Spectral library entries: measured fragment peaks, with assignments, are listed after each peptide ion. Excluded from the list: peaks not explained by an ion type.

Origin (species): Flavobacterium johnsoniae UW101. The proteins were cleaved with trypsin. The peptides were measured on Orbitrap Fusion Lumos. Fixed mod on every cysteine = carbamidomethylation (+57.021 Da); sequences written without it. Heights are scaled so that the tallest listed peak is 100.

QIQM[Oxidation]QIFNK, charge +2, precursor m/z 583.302
408.22=100 y3+
214.15=99 a2+
129.10=78 y1-H2O+
261.15=69 y2+
147.11=46 y1+
574.79=43 precursor-NH3++
796.40=39 y6+
521.30=37 y4+
353.18=37 b3-NH3+
276.10=34 QM[Oxidation] internal
242.15=30 b2+
740.37=28 b6-H2O+
627.29=27 b5-H2O+
404.16=25 QM[Oxidation]Q internal
860.46=25 y7-CH4SO+
649.37=24 y5+
574.30=22 precursor-H2O++
120.08=21 imm F
224.14=20 b2-H2O+
391.19=19 y3-NH3+
Confidence: 99%

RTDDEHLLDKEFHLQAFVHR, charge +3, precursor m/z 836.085
870.49=100 y7+
1095.50=71 b9+
1007.55=58 y8+
488.21=57 b4+
377.66=55 b6++
757.40=55 y6+
617.25=53 b5+
175.12=50 y1+
629.35=46 y5+
373.18=40 b3+
1283.65=36 y10+
754.31=29 b6+
818.88=28 b13++
867.40=28 b7+
312.18=18 y2+
Confidence: 99%

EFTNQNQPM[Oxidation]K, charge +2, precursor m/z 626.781
391.20=100 y3+
249.12=66 a2+
129.10=64 y1-H2O+
959.42=32 b8+
327.20=26 y3-CH4SO+
912.44=23 y8-CH4SO+
875.40=23 y7+
147.11=23 y1+
633.30=22 y5+
976.44=22 y8+
245.09=15 PM[Oxidation] internal
761.35=13 y6+
120.08=13 imm F
294.15=12 y2+
811.40=12 y7-CH4SO+
360.15=12 b3-H2O+
277.12=12 b2+
259.11=11 b2-H2O+
744.33=11 y6-NH3+
502.23=10 y4-NH3+
130.09=10 y1-NH3+
216.10=10 TN internal
569.30=9 y5-CH4SO+
697.36=8 y6-CH4SO+
243.11=8 NQ internal
602.25=7 b5-H2O+
373.19=7 y3-H2O+
858.37=6 y7-NH3+
Confidence: 99%

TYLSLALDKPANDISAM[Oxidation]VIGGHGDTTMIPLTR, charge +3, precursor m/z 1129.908
486.30=100 y4+
1355.67=98 y13+
1104.57=59 y10+
237.12=52 a2+
1468.75=52 y14+
265.12=51 b2+
932.52=43 y8+
1241.62=30 y11+
1298.64=26 y12+
447.22=26 b4-H2O+
631.34=22 b6-H2O+
398.17=22 PAND internal
831.47=19 y7+
378.20=19 b3+
1567.82=17 y15+
1160.08=17 y23-CH4SO++
465.23=15 b4+
469.28=15 y4-NH3+
560.31=15 b5-H2O+
599.38=14 y5+
272.16=14 SLA internal
1650.85=14 y16-CH4SO+
621.32=14 y11++
175.12=14 y1+
649.35=13 b6+
511.25=12 PANDI internal
385.24=12 LSLA internal
1808.92=11 y18-CH4SO+
201.12=11 LS internal
1192.09=11 y23++
1047.54=10 y9+
877.46=9 b8+
730.42=9 y6+
244.13=8 DK internal
Confidence: 99%

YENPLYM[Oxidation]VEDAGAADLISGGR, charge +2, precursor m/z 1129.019
987.52=100 y11+
1231.58=86 y13+
602.36=82 y6+
1330.65=72 y14+
1413.69=71 y15-CH4SO+
916.48=56 y10+
1102.54=55 y12+
1576.75=48 y16-CH4SO+
376.19=42 y4+
211.14=27 PL internal
293.11=26 b2+
407.15=25 b3+
374.21=24 PLY internal
521.24=20 PLYM[Oxidation] internal
183.15=20 PL-CO internal
788.42=19 y8+
1477.68=17 y15+
717.39=16 y7+
265.12=16 a2+
504.21=15 b4+
489.28=15 y5+
325.19=15 NPL internal
1213.57=14 y13-H2O+
289.16=14 y3+
859.46=14 y9+
311.10=14 YM[Oxidation] internal
1640.75=12 y16+
600.26=11 b5-NH3+
620.31=10 PLYM[Oxidation]V internal
175.12=9 y1+
212.10=9 NP internal
1786.88=8 y18-CH4SO+
359.17=7 y4-NH3+
Confidence: 99%